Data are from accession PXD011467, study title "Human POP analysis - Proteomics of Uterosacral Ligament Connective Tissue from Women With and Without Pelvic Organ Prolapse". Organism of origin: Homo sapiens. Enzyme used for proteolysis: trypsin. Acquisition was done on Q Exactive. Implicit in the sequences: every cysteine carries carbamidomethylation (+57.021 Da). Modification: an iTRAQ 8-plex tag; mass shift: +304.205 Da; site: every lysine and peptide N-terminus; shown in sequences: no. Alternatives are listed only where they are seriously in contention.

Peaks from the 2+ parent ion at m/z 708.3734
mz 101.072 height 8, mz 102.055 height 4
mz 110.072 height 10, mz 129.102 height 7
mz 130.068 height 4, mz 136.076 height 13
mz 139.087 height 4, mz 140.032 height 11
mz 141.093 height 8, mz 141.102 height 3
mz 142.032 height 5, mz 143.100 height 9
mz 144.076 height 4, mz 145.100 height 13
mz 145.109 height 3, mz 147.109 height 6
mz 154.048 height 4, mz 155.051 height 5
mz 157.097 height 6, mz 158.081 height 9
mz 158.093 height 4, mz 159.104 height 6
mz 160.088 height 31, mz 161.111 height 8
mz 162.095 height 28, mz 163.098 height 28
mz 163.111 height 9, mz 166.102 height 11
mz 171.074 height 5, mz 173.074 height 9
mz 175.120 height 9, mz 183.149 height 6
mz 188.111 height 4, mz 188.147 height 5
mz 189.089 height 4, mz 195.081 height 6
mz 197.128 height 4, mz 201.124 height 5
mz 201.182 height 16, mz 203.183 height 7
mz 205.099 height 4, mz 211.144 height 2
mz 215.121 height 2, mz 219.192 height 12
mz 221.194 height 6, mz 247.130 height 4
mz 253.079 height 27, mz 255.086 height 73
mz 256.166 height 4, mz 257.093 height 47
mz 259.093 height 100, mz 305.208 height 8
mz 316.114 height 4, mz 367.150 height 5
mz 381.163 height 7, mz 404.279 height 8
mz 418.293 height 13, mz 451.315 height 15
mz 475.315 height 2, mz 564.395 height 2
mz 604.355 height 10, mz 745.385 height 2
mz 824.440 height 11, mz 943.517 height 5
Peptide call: none found
Measured neutral mass: 1414.732 Da